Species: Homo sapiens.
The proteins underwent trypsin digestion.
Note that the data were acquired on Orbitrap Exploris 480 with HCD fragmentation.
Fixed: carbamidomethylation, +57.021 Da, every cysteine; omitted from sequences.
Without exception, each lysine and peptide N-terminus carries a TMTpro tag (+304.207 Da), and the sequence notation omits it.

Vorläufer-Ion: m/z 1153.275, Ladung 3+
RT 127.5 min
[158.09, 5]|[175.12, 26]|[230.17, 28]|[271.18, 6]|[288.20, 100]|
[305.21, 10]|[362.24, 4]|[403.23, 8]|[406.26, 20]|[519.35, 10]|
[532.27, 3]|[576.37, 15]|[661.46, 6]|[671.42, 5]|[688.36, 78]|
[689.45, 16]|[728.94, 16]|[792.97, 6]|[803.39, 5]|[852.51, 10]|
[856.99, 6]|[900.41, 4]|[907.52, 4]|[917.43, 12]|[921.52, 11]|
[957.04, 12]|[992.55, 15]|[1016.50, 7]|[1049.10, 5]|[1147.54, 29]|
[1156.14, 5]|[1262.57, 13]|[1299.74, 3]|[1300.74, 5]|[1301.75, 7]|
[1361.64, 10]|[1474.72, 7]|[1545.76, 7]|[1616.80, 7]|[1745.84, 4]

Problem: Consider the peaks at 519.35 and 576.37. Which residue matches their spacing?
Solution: The interval measures 57.02 and matches glycine (G), residue mass 57.02.

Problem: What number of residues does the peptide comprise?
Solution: Number of residues: 26.

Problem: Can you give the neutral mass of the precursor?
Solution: The value is 3456.803 Da, the product of (m/z − 1.00728) and 3.

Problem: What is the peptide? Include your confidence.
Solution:
1) TLGLYGKDQQEAALVDMVNDGVEDLR, probability 0.99

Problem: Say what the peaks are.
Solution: 175.12 = y1, 288.20 = y2, 403.23 = y3, 532.27 = y4, 688.36 = y6, 803.39 = y7, 917.43 = y8, 1016.50 = y9, 1147.54 = y10, 1262.57 = y11, 1361.64 = y12, 1474.72 = y13, 1545.76 = y14, 1616.80 = y15, 1745.84 = y16, 406.26 = b1, 519.35 = b2, 576.37 = b3, 689.45 = b4, 852.51 = b5, 671.42 = b7(2+), 728.94 = b8(2+), 792.97 = b9(2+), 856.99 = b10(2+), 921.52 = b11(2+), 957.04 = b12(2+), 992.55 = b13(2+), 1049.10 = b14(2+), 1156.14 = b16(2+), 158.09 = y1-17, 271.18 = y2-17, 900.41 = y8-17, 661.46 = a4, 305.21 = intact tag

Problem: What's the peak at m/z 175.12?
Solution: m/z 175.12 is assigned as y1, that is, the last residue (R), charge 1+.

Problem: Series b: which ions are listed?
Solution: b1, b2, b3, b4, b5, b7, b8, b9, b10, b11, b12, b13, b14 and b16.

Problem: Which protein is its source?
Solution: Glutathione S-transferase P (GSTP1, P09211), residues 76 to 101.

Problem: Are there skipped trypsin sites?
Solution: The sequence shows 1: after K7.